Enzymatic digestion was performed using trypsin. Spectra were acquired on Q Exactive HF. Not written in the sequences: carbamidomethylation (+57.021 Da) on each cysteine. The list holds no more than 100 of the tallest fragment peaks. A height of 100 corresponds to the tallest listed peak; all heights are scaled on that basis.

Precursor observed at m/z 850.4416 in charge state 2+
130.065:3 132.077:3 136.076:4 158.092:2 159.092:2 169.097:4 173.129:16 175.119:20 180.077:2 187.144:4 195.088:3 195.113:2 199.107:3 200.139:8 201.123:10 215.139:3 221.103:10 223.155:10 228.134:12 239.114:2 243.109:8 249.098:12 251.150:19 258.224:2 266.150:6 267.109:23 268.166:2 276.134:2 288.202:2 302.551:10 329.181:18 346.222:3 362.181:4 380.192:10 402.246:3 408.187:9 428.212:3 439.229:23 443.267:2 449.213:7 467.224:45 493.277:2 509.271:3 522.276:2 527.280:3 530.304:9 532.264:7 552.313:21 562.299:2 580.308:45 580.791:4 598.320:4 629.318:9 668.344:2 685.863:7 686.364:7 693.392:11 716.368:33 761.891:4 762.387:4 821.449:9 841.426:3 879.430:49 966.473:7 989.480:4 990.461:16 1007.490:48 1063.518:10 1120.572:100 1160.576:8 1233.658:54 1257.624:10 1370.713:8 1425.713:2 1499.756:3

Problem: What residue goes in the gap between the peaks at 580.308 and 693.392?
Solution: The step is 113.084; leucine or isoleucine (L/I) has residue mass 113.084 and matches it.

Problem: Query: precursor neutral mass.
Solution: 1698.869 Da, calculated as (m/z − 1.00728) × 2.

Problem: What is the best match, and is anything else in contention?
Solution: SLEHLLQYGEQNIR 0.99

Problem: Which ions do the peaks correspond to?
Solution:
- y1, 175.119
- y2, 288.202
- y3, 402.246
- y4, 530.304
- y6, 716.368
- y7, 879.430
- y8, 1007.490
- y9, 1120.572
- y10, 1233.658
- y11, 1370.713
- y11++, 685.863
- y12, 1499.756
- b2, 201.123
- b4, 467.224
- b5, 580.308
- b6, 693.392
- b7, 821.449
- y1-NH3, 158.092
- y8-H2O, 989.480
- y8-NH3, 990.461
- b4-H2O, 449.213
- b5-H2O, 562.299
- a2, 173.129
- a4, 439.229
- a5, 552.313
- internal-NI-CO, 200.139
- internal-HL-CO, 223.155
- internal-NI, 228.134
- internal-EH-CO, 239.114
- internal-QN, 243.109
- internal-EH-H2O, 249.098
- internal-HL, 251.150
- internal-EH, 267.109
- internal-LEH-H2O, 362.181
- internal-LEH, 380.192
- internal-LEHL, 493.277
- immonium Y, 136.076
- y11++ isotope, 686.364

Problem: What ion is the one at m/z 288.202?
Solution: The annotation at m/z 288.202 is y2, which stands for the last 2 residues (IR), charge 1+.

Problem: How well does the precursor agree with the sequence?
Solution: Calculated m/z 850.4417 implies an error of -0.2 ppm.

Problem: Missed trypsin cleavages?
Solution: No site was missed.

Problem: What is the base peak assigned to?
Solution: The peak at m/z 1120.572 is assigned to y9, which represents the last 9 residues (LQYGEQNIR), charge 1+.